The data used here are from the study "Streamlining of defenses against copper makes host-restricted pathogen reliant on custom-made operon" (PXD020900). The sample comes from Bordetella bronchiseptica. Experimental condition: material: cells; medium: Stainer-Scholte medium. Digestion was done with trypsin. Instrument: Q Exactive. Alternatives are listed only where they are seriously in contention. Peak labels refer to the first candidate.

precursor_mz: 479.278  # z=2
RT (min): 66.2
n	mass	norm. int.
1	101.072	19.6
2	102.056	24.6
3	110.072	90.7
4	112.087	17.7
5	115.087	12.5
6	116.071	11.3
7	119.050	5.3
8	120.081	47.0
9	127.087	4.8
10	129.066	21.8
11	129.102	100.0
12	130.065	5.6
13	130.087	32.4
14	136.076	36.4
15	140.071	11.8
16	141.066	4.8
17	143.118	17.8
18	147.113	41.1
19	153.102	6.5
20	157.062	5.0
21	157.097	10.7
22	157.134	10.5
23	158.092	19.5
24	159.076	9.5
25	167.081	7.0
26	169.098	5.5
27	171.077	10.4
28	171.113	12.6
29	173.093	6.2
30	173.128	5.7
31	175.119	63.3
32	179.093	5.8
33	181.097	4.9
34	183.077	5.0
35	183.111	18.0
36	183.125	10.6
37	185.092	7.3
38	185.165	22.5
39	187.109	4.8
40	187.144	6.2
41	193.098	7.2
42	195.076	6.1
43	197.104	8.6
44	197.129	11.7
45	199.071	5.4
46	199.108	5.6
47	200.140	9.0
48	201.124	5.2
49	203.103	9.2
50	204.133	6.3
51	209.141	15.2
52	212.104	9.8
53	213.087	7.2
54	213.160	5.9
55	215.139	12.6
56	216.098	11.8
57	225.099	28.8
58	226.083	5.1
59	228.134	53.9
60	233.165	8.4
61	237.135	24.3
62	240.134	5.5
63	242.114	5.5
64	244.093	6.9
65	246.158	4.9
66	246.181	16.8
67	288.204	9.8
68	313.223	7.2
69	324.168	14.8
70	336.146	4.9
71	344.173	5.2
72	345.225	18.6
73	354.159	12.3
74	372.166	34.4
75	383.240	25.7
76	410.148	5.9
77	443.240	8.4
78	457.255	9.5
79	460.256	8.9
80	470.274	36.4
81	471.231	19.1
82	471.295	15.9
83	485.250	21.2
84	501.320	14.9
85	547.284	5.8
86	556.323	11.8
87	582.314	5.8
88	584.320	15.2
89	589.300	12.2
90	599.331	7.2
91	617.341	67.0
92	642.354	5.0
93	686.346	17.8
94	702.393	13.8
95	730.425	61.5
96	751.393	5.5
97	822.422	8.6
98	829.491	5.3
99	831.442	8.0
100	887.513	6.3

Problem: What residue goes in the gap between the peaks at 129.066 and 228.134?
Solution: The observed gap, 99.068, agrees with the residue mass of valine (V), 99.068.

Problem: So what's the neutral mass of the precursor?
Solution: The expression (m/z − 1.00728) × 2 evaluates to 956.541 Da.

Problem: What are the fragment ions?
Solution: a2 (101.072) | immonium H (110.072) | immonium F (120.081) | b2 (129.066) | y1-18 (129.102) | y1-17 (130.087) | y1 (147.113) | a3 (200.140) | b3 (228.134) | y2 (246.181) | SHV internal (324.168) | FSH-18 internal (354.159) | FSH internal (372.166) | y3 (383.240) | y4 (470.274) | LFSH internal (485.250) | y5-18 (599.331) | y5 (617.341) | y6 (730.425) | y7 (829.491)

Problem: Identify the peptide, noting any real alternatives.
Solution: AGVLFSHVK, confident, 99%